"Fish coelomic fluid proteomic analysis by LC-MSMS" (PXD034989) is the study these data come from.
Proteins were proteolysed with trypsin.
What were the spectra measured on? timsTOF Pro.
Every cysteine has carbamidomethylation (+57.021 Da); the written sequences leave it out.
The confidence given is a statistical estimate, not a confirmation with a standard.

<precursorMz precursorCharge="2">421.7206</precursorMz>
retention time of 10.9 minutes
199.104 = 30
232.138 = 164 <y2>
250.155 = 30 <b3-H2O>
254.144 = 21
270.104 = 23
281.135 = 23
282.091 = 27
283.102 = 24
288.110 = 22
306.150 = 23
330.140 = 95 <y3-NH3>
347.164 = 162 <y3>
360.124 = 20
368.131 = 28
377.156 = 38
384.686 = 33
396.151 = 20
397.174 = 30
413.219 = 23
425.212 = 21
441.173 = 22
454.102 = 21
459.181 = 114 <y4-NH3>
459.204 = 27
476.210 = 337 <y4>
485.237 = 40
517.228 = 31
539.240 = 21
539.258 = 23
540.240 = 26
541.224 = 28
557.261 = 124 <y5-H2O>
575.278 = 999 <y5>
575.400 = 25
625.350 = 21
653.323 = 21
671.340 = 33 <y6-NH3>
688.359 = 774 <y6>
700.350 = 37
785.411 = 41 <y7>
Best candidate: GPLVEDGR
Certainty: 0.99
PTMs: none; Error: -3.2 ppm; Matched intensity: 79%; Bond coverage: 6 of 7; Neutral mass: 841.427 Da; Stretches of unproven order: G7-R8